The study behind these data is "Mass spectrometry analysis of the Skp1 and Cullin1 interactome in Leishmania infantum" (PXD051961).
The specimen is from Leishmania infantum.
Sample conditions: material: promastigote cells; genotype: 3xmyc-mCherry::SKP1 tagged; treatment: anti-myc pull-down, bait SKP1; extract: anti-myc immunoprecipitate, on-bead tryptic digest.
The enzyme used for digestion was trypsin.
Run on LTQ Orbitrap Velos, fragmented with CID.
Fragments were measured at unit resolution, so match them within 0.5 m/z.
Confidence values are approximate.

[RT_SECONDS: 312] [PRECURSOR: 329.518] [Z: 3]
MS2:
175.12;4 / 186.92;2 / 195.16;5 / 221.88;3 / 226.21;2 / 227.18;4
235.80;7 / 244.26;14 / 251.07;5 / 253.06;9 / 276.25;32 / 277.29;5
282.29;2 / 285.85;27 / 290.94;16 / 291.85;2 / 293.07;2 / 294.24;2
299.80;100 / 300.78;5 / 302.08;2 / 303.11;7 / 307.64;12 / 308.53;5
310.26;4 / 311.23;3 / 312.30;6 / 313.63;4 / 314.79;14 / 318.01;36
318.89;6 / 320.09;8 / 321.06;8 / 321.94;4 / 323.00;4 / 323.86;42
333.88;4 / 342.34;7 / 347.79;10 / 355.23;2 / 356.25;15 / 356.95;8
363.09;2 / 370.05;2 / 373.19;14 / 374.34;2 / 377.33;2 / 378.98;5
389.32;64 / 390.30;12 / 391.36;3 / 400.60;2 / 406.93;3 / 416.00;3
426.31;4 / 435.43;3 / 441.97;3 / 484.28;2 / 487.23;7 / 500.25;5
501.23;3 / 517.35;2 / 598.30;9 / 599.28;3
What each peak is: {"175.12": "y1 +R", "276.25": "y2 +T", "389.32": "y3 +I", "517.35": "y4 +Q", "307.64": "y5^2 +P", "244.26": "b2 +SR", "373.19": "b3 +E", "598.30": "b5 +PQ", "299.80": "b5^2", "290.94": "b5-H2O^2", "356.25": "b6^2 or b3-NH3", "323.86": "precursor-H2O^3", "374.34": "b3 M+1", "390.30": "y3 M+1", "599.28": "b5 M+1"}
Plausible peptides:
* SREPQITR	0.99
Formula: C40H71N15O14
Calculated monoisotopic mass: 985.5305 Da
Intensity explained: 56%
Bonds covered: 6 of 7
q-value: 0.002
Source protein: Hypothetical_protein_-_conserved (LINF_300005900, A0A6L0XJ62)
Location: 202-209
Taxon: Leishmania infantum
Observed mass: 985.532 Da
Order not shown by the fragments: S1-R2